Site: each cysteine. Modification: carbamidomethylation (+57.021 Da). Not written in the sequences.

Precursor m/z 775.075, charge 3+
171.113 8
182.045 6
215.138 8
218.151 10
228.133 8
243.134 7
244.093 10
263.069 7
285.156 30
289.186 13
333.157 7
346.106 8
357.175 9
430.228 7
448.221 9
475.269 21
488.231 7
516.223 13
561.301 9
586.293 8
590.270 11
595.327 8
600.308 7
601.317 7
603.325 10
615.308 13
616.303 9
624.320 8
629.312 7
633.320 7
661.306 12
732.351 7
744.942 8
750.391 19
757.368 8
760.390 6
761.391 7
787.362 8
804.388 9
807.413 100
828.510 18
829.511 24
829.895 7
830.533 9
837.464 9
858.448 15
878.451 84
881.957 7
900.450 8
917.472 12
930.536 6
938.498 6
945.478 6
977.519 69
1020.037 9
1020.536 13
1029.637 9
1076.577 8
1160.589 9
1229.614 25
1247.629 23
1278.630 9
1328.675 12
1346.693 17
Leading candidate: GVQYLNEIKDSVVAGFQWAAK (secure, 99%)
Formula: C107H163N27O31; Calculated monoisotopic mass: 2322.2008 Da; Bonds covered: 16 of 20; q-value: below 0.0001; Neutral mass: 2322.203 Da; Stretches of unproven order: G1-Q3, N6-E7, A20-K21
Assigned peaks: 171.113 (internal VA), 215.138 (internal EI-CO), 218.151 (y2), 228.133 (internal VQ), 243.134 (internal EI), 244.093 (internal NE), 285.156 (b3), 289.186 (y3), 333.157 (internal GFQ), 357.175 (internal LNE), 430.228 (internal KDSV), 448.221 (b4), 475.269 (y4), 561.301 (b5), 586.293 (y5-NH3), 603.325 (y5), 615.308 (b11-H2O^2+), 624.320 (b11^2+), 750.391 (y6), 787.362 (b7-NH3), 804.388 (b7), 807.413 (y7), 878.451 (y8), 881.957 (y16^2+), 900.450 (b8-NH3), 917.472 (b8), 938.498 (y17^2+), 977.519 (y9), 1020.037 (y18^2+), 1020.536 (y18^2+ M+1), 1076.577 (y10), 1160.589 (b10), 1229.614 (b11-H2O), 1247.629 (b11), 1278.630 (y12), 1328.675 (b12-H2O), 1346.693 (b12)

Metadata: The sample was sourced from Nasonia vitripennis. Proteins were digested with trypsin. Source instrument: Q Exactive HF.